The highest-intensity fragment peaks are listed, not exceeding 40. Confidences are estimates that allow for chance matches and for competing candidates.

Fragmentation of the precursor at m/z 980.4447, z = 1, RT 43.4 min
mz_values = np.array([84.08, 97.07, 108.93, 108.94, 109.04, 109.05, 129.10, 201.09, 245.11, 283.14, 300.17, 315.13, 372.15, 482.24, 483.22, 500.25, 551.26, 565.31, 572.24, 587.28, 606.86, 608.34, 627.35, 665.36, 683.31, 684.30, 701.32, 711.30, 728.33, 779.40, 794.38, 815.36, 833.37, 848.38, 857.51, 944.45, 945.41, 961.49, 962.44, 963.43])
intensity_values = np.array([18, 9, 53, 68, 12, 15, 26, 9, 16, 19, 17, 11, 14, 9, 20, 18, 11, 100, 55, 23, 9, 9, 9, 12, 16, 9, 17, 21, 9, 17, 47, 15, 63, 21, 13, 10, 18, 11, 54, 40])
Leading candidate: GENDRGVSF [very high, 99%]
Mods: none
Formula: C40H61N13O16
Calculated monoisotopic mass: 979.4359 Da
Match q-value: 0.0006
Precursor neutral mass: 979.437 Da
Peak assignments:
mz,ion
565.31,y5
794.38,y7
572.24,b5
728.33,b7
815.36,b8
711.30,b7-NH3
962.44,precursor-H2O
963.43,precursor-NH3
Probable second peptide in the scan: AENGKSNFL, 1+, precursor 979.49. Ions: b2 201.09, b3 315.13, b4 372.15, b5 500.25, b6 587.28, y5 608.34, y6 665.36, b7 701.32, y7 779.40

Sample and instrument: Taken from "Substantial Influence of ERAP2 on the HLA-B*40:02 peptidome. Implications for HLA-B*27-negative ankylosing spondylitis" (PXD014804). Source species: Homo sapiens. Experimental condition: strain: HMy2.C1R transfected with HLA-B*40:02; material: B lymphoblastoid cells; extract: HLA class I-bound peptides (W6/32 immunoaffinity, acid elution). Data were acquired on peptides that had not been treated with a protease. Fragmentation: HCD; instrument: Q Exactive.